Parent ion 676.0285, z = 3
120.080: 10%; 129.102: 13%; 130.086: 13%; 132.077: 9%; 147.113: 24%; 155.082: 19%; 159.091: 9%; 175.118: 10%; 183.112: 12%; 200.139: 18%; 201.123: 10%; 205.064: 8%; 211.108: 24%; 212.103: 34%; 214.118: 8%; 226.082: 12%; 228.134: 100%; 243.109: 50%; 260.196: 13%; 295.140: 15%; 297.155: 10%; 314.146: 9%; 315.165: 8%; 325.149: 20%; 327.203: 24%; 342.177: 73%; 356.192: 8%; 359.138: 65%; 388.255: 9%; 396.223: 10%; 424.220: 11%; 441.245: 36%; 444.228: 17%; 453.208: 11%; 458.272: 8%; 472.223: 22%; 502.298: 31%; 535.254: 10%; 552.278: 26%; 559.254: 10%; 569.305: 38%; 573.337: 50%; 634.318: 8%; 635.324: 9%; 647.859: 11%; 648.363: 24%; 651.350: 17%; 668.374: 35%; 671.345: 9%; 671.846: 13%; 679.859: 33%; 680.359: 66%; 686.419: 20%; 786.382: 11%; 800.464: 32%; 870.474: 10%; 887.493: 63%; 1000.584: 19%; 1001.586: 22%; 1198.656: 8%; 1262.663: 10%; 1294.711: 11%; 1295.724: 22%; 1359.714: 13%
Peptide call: VQVNQVPGGM[Oxidation]ISNLANQLK
Confidence in the match: probable
Close rivals: VQVNQVP[Oxidation]GGMISNLANQLK, outside chance
The fragments leave the site open.
Calculated mass: 2025.0677 Da
Precursor mass error: -2.0 ppm
Intensity explained: 78%
Bond coverage: 14 of 18
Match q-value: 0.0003
Observed mass: 2025.064 Da
Fragment ions (top candidate): y1 147.113, y2 260.196, y3 388.255, y4 502.298, y5 573.337, y6 686.419, y7 800.464, y8 887.493, y9 1000.584, y13++ 679.859, b2 228.134, b3 327.203, b4 441.245, b5 569.305, b6 668.374, y1-H2O 129.102, y1-NH3 130.086, y8-NH3 870.474, y13-CH4SO 1294.711, y13-CH4SO++ 647.859, y13-NH3++ 671.345, b2-NH3 211.108, b4-NH3 424.220, b5-NH3 552.278, b6-NH3 651.350, a2 200.139, PG internal 155.082, IS-H2O internal 183.112, IS internal 201.123, GM[Oxidation] internal 205.064, PGG internal 212.103, VN internal 214.118, NQ internal 243.109, ISN-H2O internal 297.155, ANQ internal 314.146, ISN internal 315.165, QVN internal 342.177, NQL internal 356.192, PGGM[Oxidation] internal 359.138, PGGM[Oxidation]I internal 472.223, PGGM[Oxidation]IS internal 559.254, y13-NH3++ 13C 671.846, y9 13C 1001.586

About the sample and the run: The protease here was trypsin. Acquired on Q Exactive Plus with HCD.